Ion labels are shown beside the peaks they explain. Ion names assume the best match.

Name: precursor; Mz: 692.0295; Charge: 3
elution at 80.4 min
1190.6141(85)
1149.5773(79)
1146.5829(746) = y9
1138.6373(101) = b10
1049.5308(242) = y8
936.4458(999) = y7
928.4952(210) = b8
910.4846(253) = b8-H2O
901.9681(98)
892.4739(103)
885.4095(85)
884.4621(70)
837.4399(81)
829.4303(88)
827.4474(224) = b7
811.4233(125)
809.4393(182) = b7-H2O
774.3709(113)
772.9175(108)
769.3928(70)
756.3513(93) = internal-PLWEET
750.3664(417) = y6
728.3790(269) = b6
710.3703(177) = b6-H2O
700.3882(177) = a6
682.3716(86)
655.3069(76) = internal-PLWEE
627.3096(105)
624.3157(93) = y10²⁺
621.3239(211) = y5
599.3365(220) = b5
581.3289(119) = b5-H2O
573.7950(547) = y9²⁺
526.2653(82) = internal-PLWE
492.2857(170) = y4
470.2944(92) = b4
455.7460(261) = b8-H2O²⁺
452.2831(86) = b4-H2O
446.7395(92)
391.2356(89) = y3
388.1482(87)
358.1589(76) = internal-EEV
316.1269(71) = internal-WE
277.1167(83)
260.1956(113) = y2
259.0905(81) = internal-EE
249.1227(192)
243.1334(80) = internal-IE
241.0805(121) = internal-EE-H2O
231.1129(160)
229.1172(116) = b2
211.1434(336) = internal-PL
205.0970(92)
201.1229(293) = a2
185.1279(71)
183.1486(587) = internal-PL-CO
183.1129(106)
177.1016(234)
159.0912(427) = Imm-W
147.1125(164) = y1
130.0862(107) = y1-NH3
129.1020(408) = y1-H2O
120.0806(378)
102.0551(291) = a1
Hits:
1. EVKIEEVTPLWEETMLK	0.99
Mods: none | Molecular formula: C94H152N20O30S | Precursor error: -1.8 ppm | Organism: Homo sapiens

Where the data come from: Sampled organism(s): Homo sapiens. Sample conditions: extract: whole proteome; method: triplex SILAC (light/medium/heavy), basic reversed-phase fractionation, Q Exactive; silac mix: light lenalidomide 1 uM, medium lenalidomide 10 uM, heavy DMSO; fraction: 06. Protein cleavage by trypsin. The technique used to fragment the peptides was HCD.